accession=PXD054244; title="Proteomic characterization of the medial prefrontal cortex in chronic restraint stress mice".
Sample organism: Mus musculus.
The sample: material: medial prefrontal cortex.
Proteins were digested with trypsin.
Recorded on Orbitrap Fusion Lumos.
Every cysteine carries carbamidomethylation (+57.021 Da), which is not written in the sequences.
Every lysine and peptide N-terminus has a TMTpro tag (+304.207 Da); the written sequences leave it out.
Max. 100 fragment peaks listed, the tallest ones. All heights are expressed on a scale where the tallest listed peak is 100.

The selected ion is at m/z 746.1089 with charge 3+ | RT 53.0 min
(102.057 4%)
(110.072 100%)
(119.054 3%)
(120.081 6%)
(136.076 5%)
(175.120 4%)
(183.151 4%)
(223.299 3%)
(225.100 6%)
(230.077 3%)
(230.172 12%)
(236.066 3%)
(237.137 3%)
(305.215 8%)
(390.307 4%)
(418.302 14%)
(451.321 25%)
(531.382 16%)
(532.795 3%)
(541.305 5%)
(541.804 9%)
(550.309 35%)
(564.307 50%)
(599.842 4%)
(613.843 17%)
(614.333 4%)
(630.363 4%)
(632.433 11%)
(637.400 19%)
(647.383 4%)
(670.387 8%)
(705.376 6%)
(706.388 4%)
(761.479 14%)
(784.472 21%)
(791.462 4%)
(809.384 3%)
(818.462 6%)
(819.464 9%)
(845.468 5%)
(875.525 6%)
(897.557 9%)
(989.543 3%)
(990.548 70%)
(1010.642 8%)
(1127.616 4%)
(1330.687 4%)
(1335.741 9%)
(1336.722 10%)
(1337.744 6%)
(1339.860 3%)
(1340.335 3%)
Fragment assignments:
451.321,y1
637.400,y2
784.472,y3
897.557,y4
1010.642,y5
418.302,b1
531.382,b2
632.433,b3
761.479,b4
875.525,b5
990.548,b6
1127.616,b7
564.307,b7 2+
613.843,b8 2+
670.387,b9 2+
791.462,b11-H2O 2+
390.307,a1
230.077,internal ND
237.137,internal HV
102.057,immonium E
110.072,immonium H
120.081,immonium F
305.215,tag ion
Suggested sequence: IITENDHVLLFWK - almost certain, 99%
PTMs: only the fixed ones; Intensity explained: 71%; Source protein: Sortilin-related receptor (Sorl1, O88307); Order not shown by the fragments: none